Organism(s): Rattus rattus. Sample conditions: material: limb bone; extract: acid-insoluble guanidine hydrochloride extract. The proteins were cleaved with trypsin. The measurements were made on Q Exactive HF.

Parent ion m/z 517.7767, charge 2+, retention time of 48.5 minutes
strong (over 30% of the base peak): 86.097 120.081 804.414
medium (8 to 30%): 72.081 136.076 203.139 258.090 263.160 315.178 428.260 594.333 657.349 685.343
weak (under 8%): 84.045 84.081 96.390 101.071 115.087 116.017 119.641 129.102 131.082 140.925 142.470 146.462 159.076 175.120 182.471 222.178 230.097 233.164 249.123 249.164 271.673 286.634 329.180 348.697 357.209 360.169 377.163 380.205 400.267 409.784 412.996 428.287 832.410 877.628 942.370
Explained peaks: 203.139 (y(2)) | 159.076 (b(2)) | 315.178 (b(3)) | 428.260 (b(4)) | 263.160 (b(5)(2+)) | 685.343 (b(6)) | 832.410 (b(7)) | 131.082 (a(2)) | 400.267 (a(4)) | 657.349 (a(6)) | 804.414 (a(7)) | 230.097 (internal-PC[Carbamidomethyl]-28) | 258.090 (internal-PC[Carbamidomethyl]) | 86.097 (imm. L/I) | 120.081 (imm. F)
Top candidate: SARIPC[Carbamidomethyl]FLA
Match probability: 98%
PTMs: carbamidomethylation on C6 | Explained intensity: 69% | Cleavages seen: 6 of 8 | Protein match: Myeloperoxidase (Mpo, A0A0G2K1A2) | Precursor neutral mass: 1033.539 Da